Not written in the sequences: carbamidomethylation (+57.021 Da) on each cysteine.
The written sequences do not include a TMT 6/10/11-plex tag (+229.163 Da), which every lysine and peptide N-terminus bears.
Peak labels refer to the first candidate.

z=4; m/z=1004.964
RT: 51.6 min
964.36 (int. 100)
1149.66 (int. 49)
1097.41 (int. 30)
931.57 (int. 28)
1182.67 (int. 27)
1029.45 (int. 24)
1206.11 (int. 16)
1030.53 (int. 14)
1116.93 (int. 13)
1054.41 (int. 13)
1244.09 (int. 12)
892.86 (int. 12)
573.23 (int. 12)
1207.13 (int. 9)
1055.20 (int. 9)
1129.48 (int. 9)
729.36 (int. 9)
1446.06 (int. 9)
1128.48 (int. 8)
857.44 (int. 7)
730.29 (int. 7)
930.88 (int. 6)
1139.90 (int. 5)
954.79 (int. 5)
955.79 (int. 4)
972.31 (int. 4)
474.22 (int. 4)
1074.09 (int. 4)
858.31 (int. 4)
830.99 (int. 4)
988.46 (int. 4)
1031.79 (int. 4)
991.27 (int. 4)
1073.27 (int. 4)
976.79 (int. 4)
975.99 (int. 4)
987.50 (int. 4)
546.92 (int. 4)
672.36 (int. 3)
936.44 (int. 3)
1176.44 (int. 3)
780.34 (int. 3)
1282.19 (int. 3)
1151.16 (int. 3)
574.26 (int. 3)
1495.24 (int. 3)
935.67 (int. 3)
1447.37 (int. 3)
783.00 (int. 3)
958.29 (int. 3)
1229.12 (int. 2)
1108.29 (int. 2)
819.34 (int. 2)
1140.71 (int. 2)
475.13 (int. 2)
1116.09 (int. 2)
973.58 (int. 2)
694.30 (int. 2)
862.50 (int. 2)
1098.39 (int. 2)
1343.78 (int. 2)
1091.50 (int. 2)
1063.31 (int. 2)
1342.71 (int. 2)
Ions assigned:
474.22: y4
573.23: y5
672.36: y6
729.36: y7
857.44: y9
1029.45: y11
1128.48: y12
1342.71: y14
694.30: b4
780.34: b12++
1054.41: b27+++
892.86: y19-H2O++
574.26: y5 iso1
858.31: y9 iso1
1030.53: y11 iso1
1343.78: y14 iso1
Proposed peptide: LVHDM(+15.99)NHPPSGEYFGQCGGCGEDVVGDGAGVVALDR
Confidence: 0.98
Modified residues: oxidation on M5
Molecular formula: C166[13C]4H259N48[15N]O58S3
Theoretical neutral mass: 4015.8090 Da
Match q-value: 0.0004
Protein: Thyroid receptor-interacting protein 6 (TRIP6, Q15654)
Position in protein: 263-298
Neutral mass: 4015.827 Da

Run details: Source organism: Homo sapiens. The study maps proteins near the angiotensin II type 1 receptor (AT1R) after stimulation with six ligands of different bias (full agonist, partial agonist, G protein-biased and beta-arrestin-biased agonists) at 90 s, 10 min and 60 min, using APEX peroxidase proximity labeling in receptor-overexpressing cells. Biotinylated proteins were enriched and quantified by multiplexed TMT proteomics, with four independent experiments per time point. Recorded for this sample: material: cells (streptavidin-enriched proximity-labeled proteins); genotype: doxycycline-inducible AT1R-APEX overexpression; extract: biotin-streptavidin enrichment; method: TMT multiplexed labeling, Orbitrap. enzyme=trypsin. The method of fragmentation was CID. The fragment scans are low resolution (about ±0.5 m/z).